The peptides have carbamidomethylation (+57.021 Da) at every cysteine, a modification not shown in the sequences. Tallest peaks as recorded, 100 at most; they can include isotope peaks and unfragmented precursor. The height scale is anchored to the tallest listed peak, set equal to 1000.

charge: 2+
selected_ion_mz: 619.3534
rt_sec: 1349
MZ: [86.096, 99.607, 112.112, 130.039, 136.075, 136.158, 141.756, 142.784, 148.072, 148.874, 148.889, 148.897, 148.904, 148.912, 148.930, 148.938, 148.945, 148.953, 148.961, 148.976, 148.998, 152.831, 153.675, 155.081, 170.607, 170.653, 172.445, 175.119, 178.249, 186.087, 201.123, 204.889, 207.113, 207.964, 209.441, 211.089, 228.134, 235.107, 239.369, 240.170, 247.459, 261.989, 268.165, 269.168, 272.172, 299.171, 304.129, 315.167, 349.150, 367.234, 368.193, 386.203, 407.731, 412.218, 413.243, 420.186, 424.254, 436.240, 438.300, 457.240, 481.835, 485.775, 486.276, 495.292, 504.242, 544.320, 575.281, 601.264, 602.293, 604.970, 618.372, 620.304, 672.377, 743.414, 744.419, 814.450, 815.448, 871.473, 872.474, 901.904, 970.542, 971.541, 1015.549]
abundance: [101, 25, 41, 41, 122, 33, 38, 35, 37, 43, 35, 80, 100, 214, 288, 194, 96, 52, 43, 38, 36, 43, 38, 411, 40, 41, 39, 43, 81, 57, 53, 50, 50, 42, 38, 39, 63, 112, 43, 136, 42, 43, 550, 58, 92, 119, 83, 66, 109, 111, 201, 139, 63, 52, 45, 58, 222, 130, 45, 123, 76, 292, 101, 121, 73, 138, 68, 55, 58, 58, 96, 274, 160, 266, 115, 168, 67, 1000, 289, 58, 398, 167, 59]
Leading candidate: (+26.02)-AGIVGAAQGSKPR (fairly confident, 85%); something else (doubtful, 15%)
Mods: an acetaldehyde adduct on the N-terminus
Monoisotopic mass: 1236.6939 Da
Cleavages seen: 9 of 12
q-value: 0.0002
Residues the ladder does not order: A1-G2, G9-K11
Fragment matches: 175.119 (y1), 272.172 (y2), 544.320 (y5), 672.377 (y6), 743.414 (y7), 814.450 (y8), 407.731 (y8 2+), 871.473 (y9), 436.240 (y9 2+), 970.542 (y10), 485.775 (y10 2+), 155.081 (b2), 268.165 (b3), 367.234 (b4), 424.254 (b5), 495.292 (b6), 240.170 (a3), 186.087 (int(QG)), 228.134 (int(VGA)), 299.171 (int(VGAA)), 86.096 (Imm-L/I), 269.168 (b3 M+1), 486.276 (y10 2+ M+1), 744.419 (y7 M+1), 815.448 (y8 M+1), 872.474 (y9 M+1), 971.541 (y10 M+1)

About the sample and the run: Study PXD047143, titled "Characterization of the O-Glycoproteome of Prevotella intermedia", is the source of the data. Species of origin: Prevotella intermedia ATCC 25611 = DSM 20706. Sample details: strain: ATCC 25611. The digest was prepared with trypsin. Mass spectrometer used: Orbitrap Fusion Lumos.